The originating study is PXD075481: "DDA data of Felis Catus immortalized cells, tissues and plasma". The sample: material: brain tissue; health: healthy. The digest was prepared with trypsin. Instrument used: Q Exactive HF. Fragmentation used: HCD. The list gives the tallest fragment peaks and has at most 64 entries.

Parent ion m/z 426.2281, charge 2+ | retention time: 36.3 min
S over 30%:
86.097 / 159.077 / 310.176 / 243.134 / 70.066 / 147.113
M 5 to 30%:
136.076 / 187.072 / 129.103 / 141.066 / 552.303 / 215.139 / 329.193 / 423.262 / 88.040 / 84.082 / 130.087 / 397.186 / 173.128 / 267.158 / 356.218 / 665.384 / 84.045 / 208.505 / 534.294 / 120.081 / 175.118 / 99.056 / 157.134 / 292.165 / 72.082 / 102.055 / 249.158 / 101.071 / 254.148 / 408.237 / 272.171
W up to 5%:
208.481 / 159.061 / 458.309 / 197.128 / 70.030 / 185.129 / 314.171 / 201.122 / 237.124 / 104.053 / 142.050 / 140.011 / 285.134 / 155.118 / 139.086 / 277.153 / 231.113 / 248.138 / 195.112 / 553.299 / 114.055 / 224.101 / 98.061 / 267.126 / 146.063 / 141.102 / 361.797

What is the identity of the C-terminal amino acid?
Lysine, written K.

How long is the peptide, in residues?
Number of residues: 7.

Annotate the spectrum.
imm(E-H2O)	84.045
imm(K-NH3)	84.082
imm(L/I)	86.097
a1	88.040
imm(E)	102.055
y1-H2O	129.103
y1-NH3	130.087
imm(Y)	136.076
y1	147.113
int(AL-CO)	157.134
a2	159.077
int(AL)	185.129
b2	187.072
int(LE-CO)	215.139
int(LE)	243.134
int(IY-CO)	249.158
int(IY)	277.153
y2-H2O	292.165
y2	310.176
int(ALE)	314.171
int(LEI)	356.218
y3	423.262
y4-H2O	534.294
y4	552.303
y5	665.384

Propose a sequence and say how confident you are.
DALEIYK (99%)

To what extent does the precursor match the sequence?
We calculate m/z 426.2291, so the error is -2.3 ppm.